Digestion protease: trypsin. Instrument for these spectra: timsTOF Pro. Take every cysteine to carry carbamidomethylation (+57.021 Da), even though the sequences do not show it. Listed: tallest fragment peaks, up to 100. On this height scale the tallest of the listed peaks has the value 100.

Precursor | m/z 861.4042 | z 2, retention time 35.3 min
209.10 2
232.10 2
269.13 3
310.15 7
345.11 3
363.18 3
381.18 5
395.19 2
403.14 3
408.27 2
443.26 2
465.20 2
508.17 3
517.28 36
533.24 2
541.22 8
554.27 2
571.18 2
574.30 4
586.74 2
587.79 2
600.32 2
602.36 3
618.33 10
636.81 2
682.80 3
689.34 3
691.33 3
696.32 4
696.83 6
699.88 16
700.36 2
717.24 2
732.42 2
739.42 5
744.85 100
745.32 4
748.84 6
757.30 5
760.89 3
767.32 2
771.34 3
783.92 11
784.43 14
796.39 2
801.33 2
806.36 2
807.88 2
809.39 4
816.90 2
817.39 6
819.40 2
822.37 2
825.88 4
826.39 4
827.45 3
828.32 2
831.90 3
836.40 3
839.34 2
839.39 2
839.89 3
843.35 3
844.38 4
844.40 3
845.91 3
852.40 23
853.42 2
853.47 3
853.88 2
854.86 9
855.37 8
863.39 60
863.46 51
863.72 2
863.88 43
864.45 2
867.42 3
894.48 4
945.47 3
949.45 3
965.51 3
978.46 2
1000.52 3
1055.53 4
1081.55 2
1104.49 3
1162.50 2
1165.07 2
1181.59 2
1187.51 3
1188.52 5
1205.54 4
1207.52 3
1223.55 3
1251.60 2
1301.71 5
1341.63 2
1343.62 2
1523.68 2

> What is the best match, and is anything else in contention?
AHTACTDAYLTPCLK [99%]

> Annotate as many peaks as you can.
b2 209.10; b3 310.15; b4-H2O 363.18; y4 517.28; b5 541.22; y5-H2O 600.32; y5 618.33; y13-NH3(2+) 748.84; b7 757.30; y14(2+) 825.88; y14(2+)+i 826.39; b8 828.32; precursor-H2O(2+) 852.40; y7 894.48; y8 965.51; b10 1104.49; y10 1181.59; b11-H2O 1187.51; b11 1205.54; y11 1341.63

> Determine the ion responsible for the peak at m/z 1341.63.
What appears at m/z 1341.63 is y11, namely the last 11 residues (CTDAYLTPCLK), charge 1+.

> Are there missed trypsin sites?
No, none.

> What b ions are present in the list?
b2, b3, b5, b7, b8, b10 and b11.